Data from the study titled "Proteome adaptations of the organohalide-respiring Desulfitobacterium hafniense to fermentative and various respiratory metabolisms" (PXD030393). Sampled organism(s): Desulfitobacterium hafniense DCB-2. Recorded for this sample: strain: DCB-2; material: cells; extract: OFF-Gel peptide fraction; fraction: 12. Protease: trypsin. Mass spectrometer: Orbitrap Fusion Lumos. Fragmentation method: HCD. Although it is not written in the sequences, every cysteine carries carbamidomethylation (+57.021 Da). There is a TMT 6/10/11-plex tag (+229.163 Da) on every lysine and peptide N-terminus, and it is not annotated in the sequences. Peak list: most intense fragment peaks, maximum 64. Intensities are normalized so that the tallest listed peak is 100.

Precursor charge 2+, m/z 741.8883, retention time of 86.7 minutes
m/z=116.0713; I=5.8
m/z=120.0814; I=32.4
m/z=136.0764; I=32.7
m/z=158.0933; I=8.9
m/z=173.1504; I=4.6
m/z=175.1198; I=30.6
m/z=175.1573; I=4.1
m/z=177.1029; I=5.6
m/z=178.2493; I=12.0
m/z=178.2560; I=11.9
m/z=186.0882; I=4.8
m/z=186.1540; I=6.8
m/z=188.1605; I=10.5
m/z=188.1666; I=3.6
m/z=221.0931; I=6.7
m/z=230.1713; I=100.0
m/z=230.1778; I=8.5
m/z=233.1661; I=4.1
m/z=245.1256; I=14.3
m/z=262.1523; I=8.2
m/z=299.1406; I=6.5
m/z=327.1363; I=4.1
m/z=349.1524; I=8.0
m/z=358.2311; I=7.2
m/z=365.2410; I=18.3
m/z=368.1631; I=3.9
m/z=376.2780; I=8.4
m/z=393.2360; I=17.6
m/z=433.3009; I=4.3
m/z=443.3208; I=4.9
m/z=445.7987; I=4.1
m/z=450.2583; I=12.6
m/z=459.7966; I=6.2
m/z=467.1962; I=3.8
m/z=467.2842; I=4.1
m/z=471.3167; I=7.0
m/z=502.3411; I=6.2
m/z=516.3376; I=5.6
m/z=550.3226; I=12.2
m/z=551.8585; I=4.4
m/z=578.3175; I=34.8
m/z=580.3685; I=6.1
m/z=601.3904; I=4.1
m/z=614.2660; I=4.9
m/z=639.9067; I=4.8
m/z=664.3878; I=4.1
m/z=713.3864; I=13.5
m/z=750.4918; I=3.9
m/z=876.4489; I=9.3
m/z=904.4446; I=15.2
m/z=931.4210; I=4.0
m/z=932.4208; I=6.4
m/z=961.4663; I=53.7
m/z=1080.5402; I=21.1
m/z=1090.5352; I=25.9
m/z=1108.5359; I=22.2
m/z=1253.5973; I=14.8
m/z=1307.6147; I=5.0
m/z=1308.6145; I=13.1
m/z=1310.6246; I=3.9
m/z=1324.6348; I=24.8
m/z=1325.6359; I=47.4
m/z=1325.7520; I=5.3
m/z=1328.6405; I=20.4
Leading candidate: YGQYYGFISR 99%
Modified residues: only the fixed ones
Calculated mass: 1481.7506 Da
Share of listed intensity explained: 60%
Bond coverage: 8 of 9
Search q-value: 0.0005
Protein: Abortive phage infection protein C-terminal domain-containing protein (Dhaf_2826, B8FXD1)
Location: 602-611
Residues the ladder does not order: none
Fragment annotation: 230.1713 is tag ion; 961.4663 is b6; 578.3175 is b3; 136.0764 is Imm-Y; 120.0814 is Imm-F; 175.1198 is y1; 1090.5352 is y9; 1108.5359 is b7; 1080.5402 is a7; 365.2410 is a1; 393.2360 is b1; 904.4446 is b5; 245.1256 is y2-NH3; 450.2583 is b2; 550.3226 is a3; 876.4489 is a5; 158.0933 is y1-NH3; 262.1523 is y2; 349.1524 is internal GQY; 221.0931 is internal YG; 299.1406 is internal YY-CO; 186.0882 is internal GQ; 327.1363 is internal YY; 368.1631 is internal YGF